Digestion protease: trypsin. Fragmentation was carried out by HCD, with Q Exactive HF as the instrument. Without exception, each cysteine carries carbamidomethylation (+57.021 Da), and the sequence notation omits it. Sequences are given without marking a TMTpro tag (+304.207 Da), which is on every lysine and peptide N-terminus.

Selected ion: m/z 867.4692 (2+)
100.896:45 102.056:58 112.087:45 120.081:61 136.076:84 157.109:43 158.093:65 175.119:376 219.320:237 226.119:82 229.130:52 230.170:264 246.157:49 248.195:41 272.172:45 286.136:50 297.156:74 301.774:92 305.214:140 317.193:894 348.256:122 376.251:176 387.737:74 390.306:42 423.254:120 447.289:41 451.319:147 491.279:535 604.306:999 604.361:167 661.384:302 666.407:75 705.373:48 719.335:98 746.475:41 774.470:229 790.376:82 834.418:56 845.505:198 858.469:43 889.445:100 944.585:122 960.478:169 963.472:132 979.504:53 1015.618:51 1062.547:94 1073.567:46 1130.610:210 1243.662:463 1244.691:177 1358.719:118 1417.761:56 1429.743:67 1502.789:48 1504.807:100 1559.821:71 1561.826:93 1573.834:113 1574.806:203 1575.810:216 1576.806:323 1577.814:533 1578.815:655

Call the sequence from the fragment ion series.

Neutral precursor mass: 1732.924 Da, from m/z 867.4692 at charge 2+.

y ladder from the C-terminus, baseline water + proton = 19.018:
y1 175.119: +156.101 = R
y2 246.157: +71.038 = A
y3 317.193: +71.036 = A
y? 604.306: +287.113 = perhaps T + W (order unknown)
y? 719.335: +115.029 = D
y? 790.376: +71.041 = A
y? 889.445: +99.069 = V
y? 960.478: +71.033 = A
y? 1073.567: +113.089 = L/I
y? 1243.662: +170.095 = perhaps A + V, or G + L/I (order unknown)
Remainder from the last y ion to MH+: 490.27 = perhaps W, or A + D, or E + G, after taking off the terminal +304.21 (order unknown)

Stepping through the b ions from the N-terminus, beginning from a proton (1.007):
b1 376.251: +375.244 = A with the terminal +304.21
b2 491.279: +115.028 = D
b3 604.361: +113.082 = L/I
b4 661.384: +57.023 = G
b5 774.470: +113.086 = L/I
b6 845.505: +71.035 = A
b7 944.585: +99.080 = V
b8 1015.618: +71.033 = A
b? 1417.761: +402.143 = a stretch of undetermined residues
b? 1559.821: +142.060 = a gap consistent with A + A
Subtract the last b ion from the whole peptide (MH+, less water): 156.10 = R

These singly charged ions give only part of the sequence: ADLGLAVAD<287.113>AAR. I and L are not distinguished.

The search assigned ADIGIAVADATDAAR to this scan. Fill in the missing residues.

ATD accounts for the 287.113 gap (calc. 287.112).
The peptide's calculated mass is 1732.928 Da.

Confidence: 0.99
Explained peaks: 604.306 = y(6), 317.193 = y(3), 491.279 = b(2), 1243.662 = y(13), 175.119 = y(1), 661.384 = b(4), 774.470 = b(5), 845.505 = b(6), 376.251 = b(1), 960.478 = y(10), 604.361 = b(3), 305.214 = whole tag, 348.256 = a(1), 944.585 = b(7), 889.445 = y(9), 719.335 = y(7), 790.376 = y(8), 1559.821 = b(14), 158.093 = y(1)-NH3, 1417.761 = b(12), 229.130 = y(2)-NH3, 1015.618 = b(8), 246.157 = y(2), 1073.567 = y(11), 112.087 = imm R-NH3, 157.109 = y(1)-H2O, 858.469 = prec-H2O 2+, 746.475 = a(5)